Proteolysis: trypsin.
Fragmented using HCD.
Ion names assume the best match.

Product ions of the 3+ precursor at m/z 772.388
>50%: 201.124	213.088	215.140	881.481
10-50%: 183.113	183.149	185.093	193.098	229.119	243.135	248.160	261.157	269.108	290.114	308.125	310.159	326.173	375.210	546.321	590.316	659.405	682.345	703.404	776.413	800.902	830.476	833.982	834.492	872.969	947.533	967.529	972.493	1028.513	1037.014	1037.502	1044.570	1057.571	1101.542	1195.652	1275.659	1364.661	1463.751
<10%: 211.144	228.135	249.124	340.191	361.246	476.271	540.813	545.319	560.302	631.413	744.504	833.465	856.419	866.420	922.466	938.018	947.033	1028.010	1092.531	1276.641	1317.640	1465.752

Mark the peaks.
215.140 = a2; 243.135 = b2; 248.160 = y2; 361.246 = y3; 476.271 = y4; 590.316 = y5; 703.404 = y6; 800.902 = y11^2+; 856.419 = y12-18^2+; 972.493 = y14^2+; 1028.010 = y15-18^2+; 1028.513 = y15-17^2+; 1037.014 = y15^2+; 1057.571 = y7; 1092.531 = y16-18^2+; 1101.542 = y16^2+; 1364.661 = y9; 1463.751 = y10

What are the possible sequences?
IEETLEHVC[+57.0215]FK[+226.0776]INDLTK (confidence 0.90)

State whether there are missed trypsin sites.
None were missed.

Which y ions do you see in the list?
y2, y3, y4, y5, y6, y7, y9, y10, y11, y14, y15 and y16.

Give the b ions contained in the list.
b2.

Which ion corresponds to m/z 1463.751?
m/z 1463.751, ion y10, the last 10 residues (VCFKINDLTK), charge 1+.